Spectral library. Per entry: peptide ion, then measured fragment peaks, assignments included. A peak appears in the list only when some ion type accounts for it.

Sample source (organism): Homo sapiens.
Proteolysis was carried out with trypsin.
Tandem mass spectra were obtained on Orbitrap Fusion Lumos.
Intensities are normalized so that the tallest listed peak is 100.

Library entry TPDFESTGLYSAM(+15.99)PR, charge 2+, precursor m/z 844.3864
120.08   25 <immonium F>
136.08   23 <immonium Y>
171.11   46 <a2>
175.12   40 <y1>
199.11   23 <b2>
213.09   43 <internal PD>
272.17   37 <y2>
314.13   50 <b3>
360.16   20 <internal PDF>
433.21   33 <a4>
461.20   34 <b4>
489.20   25 <internal PDFE>
577.28   35 <y5>
590.24   41 <b5>
676.34   23 <y6-CH4SO>
740.34   60 <y6>
835.37   21 <parent-H2O++>
846.45   32 <y8-CH4SO>
853.42   18 <y7>
910.44   60 <y8>
947.50   28 <y9-CH4SO>
1011.49   41 <y9>
1034.53   64 <y10-CH4SO>
1098.52   100 <y10>
1163.57   34 <y11-CH4SO>
1227.57   41 <y11>
1374.63   33 <y12>
1425.67   21 <y13-CH4SO>
1489.66   31 <y13>
ID confidence: confident, 99%

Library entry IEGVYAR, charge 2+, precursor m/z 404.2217
136.08   19 <immonium Y>
158.09   4 <y1-NH3>
175.12   21 <y1>
207.11   3 <internal YA-CO>
215.14   40 <a2>
229.13   6 <y2-NH3>
235.11   4 <internal YA>
243.13   14 <b2>
246.16   10 <y2>
300.16   5 <b3>
320.16   5 <internal GVY>
392.19   9 <y3-NH3>
409.22   14 <y3>
508.29   5 <y4>
548.28   3 <y5-NH3>
565.31   100 <y5>
676.34   9 <y6-H2O>
694.35   65 <y6>
ID confidence: confident, 99%